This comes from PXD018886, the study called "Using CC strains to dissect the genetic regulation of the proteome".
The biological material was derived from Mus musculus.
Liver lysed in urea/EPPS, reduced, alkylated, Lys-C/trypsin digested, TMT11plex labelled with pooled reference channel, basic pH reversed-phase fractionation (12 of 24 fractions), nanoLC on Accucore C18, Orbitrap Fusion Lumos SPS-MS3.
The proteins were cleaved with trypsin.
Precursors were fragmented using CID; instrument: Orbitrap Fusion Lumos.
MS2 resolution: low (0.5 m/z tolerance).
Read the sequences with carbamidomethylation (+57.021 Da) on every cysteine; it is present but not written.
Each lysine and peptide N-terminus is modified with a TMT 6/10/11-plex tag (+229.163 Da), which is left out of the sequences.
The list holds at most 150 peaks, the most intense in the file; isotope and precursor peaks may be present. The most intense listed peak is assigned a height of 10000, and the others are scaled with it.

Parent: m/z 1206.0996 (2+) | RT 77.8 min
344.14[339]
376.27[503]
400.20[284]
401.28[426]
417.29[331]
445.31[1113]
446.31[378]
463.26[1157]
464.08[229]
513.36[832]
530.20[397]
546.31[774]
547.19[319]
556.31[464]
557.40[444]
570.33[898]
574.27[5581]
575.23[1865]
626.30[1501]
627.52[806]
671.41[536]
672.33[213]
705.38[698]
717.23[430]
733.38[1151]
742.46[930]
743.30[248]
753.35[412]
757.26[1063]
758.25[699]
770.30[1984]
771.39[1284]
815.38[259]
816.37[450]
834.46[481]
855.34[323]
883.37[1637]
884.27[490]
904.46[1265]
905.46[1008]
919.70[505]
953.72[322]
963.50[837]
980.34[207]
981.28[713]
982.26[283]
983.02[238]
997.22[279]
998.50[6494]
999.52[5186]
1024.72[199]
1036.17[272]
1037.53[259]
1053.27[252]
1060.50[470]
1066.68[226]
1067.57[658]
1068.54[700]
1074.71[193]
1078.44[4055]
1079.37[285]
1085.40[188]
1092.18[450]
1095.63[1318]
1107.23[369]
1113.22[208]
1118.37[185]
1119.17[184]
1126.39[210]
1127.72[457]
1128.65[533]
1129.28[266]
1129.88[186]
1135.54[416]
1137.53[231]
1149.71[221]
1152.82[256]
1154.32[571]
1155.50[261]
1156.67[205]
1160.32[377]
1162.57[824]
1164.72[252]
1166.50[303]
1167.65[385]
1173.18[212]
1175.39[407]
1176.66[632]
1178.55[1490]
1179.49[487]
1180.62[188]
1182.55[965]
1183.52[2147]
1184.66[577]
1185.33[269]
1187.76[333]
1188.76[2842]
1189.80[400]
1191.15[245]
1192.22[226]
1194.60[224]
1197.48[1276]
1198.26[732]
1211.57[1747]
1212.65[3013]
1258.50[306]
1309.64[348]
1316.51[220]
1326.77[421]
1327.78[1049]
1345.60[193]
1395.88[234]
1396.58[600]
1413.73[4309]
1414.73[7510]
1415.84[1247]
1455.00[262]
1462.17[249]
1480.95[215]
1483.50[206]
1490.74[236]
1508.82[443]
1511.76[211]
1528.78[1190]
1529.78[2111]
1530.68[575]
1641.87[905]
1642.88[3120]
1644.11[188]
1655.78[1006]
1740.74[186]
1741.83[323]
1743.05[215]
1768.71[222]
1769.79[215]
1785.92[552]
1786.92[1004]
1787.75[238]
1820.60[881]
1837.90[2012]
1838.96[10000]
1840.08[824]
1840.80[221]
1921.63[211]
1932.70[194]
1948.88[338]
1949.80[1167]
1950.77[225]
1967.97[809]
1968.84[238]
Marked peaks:
376.27 → y_1 +K
463.26 → y_2 +S
626.30 → y_3 +Y
757.26 → y_4 +M
904.46 → y_5 +F
1211.57 → y_8 +GSY
1413.73 → y_10 +SD
1528.78 → y_11 +D
1641.87 → y_12 +L
1837.90 → y_14 +PV
344.14 → b_1 +N
574.27 → b_3 +TE
671.41 → b_4 +P
770.30 → b_5 +V
883.37 → b_6 +L
998.50 → b_7 +D
1785.92 → b_14
1137.53 → y_7-NH3
1194.60 → y_8-NH3
1309.64 → y_9-NH3
1396.58 → y_10-NH3
1949.80 → y_15-NH3
556.31 → b_3-H2O
753.35 → b_5-NH3
1068.54 → b_8-NH3
1182.55 → b_9-H2O
1183.52 → b_9-NH3
1490.74 → b_12-NH3
1768.71 → b_14-NH3
417.29 → a_2
546.31 → a_3
742.46 → a_5
445.31 → b_2 or y_2-H2O
464.08 → y_2 13C
575.23 → b_3 13C
672.33 → b_4 13C
771.39 → b_5 13C
884.27 → b_6 13C
999.52 → b_7 13C
1184.66 → b_9-NH3 13C
1769.79 → b_14-NH3 13C
1950.77 → y_15-NH3 13C
Best hit: NTEPVLDSDGSYFMYSK (confidence 99%)
Elemental formula: C102[13C]8H165N21[15N]2O35S
Error: +3.2 ppm
Matched intensity: 41%
Cleavages seen: 12 of 16
Measured neutral mass: 2410.185 Da
Order not shown by the fragments: T2-E3, S8-D9, G10-Y12